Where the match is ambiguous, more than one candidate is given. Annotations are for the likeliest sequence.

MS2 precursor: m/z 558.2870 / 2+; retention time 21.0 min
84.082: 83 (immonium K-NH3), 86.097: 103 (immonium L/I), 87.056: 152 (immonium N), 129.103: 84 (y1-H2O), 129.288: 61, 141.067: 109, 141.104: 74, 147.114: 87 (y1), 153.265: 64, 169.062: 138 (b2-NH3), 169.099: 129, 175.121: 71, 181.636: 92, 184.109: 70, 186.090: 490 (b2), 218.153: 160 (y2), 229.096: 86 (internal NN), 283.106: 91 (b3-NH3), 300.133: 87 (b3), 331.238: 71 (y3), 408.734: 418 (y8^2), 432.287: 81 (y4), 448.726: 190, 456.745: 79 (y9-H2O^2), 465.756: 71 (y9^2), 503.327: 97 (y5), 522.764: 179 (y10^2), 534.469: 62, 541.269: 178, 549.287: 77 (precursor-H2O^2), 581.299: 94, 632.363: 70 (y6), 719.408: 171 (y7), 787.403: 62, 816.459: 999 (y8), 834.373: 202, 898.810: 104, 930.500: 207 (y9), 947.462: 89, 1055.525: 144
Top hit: ANNPSEATIAK
Estimated confidence: confident
Mods: none
Formula: C46H78N14O18
Precursor error: -2.2 ppm
Bonds covered: 10 of 10
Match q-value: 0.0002
Precursor neutral mass: 1114.559 Da
Specificity: one end was not made by the enzyme
Order not fixed by the main ion series: none

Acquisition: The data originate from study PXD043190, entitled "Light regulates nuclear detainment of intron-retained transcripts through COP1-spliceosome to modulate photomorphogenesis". The sample under study is from Arabidopsis thaliana. Experimental condition: genotype: DCS2 overexpression (YFP tag); treatment: immunoprecipitation bait DCS2 (YFP tag). The peptides come from proteins digested with trypsin. Precursors were fragmented using HCD; instrument: Orbitrap Fusion.